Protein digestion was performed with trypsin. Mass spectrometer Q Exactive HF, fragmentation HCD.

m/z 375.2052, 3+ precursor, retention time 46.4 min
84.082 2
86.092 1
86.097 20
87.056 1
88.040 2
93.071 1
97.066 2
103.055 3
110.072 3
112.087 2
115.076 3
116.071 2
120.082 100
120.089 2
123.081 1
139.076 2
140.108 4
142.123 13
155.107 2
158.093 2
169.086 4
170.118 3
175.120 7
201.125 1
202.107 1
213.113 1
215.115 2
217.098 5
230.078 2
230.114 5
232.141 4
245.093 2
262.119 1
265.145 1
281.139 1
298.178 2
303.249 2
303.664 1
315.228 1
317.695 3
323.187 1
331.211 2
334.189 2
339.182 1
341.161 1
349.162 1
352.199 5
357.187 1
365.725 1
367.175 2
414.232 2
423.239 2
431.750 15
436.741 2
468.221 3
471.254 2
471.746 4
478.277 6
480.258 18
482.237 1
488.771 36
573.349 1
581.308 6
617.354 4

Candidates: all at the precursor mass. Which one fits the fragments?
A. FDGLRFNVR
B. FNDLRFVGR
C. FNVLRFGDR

Answer: B, FNDLRFVGR. For the b and y ions, the match counts are 2 for A, 8 for B and 4 for C.

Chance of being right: 99%
Fragment annotation:
y1 175.120
y2 232.141
y3 331.211
y4 478.277
y5²⁺ 317.695
y7²⁺ 431.750
y8²⁺ 488.771
b2 262.119
y1-NH3 158.093
y2-NH3 215.115
y5-NH3 617.354
y6-NH3²⁺ 365.725
y7-NH3²⁺ 423.239
y8-NH3²⁺ 480.258
b2-NH3 245.093
ND internal 230.078
immonium L/I 86.097
immonium N 87.056
immonium D 88.040
immonium R-NH3 112.087
immonium F 120.082